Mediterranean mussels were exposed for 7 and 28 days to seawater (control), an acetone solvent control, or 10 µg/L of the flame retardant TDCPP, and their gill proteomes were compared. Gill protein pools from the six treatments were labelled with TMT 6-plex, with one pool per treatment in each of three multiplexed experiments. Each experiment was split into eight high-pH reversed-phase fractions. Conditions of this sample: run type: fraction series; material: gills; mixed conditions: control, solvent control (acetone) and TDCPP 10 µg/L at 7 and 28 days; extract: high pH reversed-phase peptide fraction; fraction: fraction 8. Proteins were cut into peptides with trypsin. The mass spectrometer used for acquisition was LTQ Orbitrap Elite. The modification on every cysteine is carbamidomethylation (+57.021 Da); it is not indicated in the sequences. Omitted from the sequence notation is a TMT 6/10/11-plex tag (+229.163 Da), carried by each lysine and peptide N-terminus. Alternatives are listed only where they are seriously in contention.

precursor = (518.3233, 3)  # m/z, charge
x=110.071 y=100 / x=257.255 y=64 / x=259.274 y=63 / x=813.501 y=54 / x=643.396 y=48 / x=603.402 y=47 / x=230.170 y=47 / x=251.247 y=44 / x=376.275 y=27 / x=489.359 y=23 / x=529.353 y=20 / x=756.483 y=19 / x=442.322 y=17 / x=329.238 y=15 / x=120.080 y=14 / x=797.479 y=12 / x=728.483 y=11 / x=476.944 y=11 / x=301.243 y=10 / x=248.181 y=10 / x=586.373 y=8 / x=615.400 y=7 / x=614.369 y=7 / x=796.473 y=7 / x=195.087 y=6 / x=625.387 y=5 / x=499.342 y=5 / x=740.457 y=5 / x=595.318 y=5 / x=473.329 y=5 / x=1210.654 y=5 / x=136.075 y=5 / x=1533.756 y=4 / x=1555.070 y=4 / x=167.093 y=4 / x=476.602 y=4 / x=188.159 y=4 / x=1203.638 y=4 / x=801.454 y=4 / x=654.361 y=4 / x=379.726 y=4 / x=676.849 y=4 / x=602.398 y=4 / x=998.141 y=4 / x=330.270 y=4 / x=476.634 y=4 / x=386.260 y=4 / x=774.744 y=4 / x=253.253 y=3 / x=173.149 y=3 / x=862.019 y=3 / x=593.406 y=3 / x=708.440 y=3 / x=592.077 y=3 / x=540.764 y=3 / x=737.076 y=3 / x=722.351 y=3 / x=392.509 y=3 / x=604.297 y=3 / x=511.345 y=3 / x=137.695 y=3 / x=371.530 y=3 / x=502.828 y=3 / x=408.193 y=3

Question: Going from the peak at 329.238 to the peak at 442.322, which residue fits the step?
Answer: The observed gap, 113.084, agrees with the residue mass of leucine or isoleucine (L/I), 113.084.

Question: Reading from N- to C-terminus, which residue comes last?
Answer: Lysine, i.e. K.

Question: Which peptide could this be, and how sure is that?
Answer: VLSNLGHNLK
Posterior probability: 99%

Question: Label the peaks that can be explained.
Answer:
| m/z | ion |
|---|---|
| 110.071 | imm(H) |
| 167.093 | int(GH-CO) |
| 195.087 | int(GH) |
| 230.170 | whole tag |
| 301.243 | a1 |
| 329.238 | b1 |
| 376.275 | y1 |
| 442.322 | b2 |
| 489.359 | y2 |
| 511.345 | b3-H2O |
| 529.353 | b3 |
| 586.373 | y3-NH3 |
| 603.402 | y3 |
| 615.400 | a4 |
| 625.387 | b4-H2O |
| 643.396 | b4 |
| 728.483 | a5 |
| 740.457 | y4 |
| 756.483 | b5 |
| 796.473 | b6-NH3 |
| 797.479 | y5 |
| 813.501 | b6 |

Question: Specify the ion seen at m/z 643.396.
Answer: That peak, m/z 643.396, is b4: the first 4 residues (VLSN), charge 1+.

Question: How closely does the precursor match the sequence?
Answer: From the calculated m/z, 518.3240, an error of -1.4 ppm follows.

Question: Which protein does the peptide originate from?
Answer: Switch-associated protein 70 (MGAL_10B036835, A0A8B6D610), residues 138 to 147; the same sequence is also encoded elsewhere (other genes: 1).

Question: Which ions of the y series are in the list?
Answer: y1, y2, y3, y4 and y5.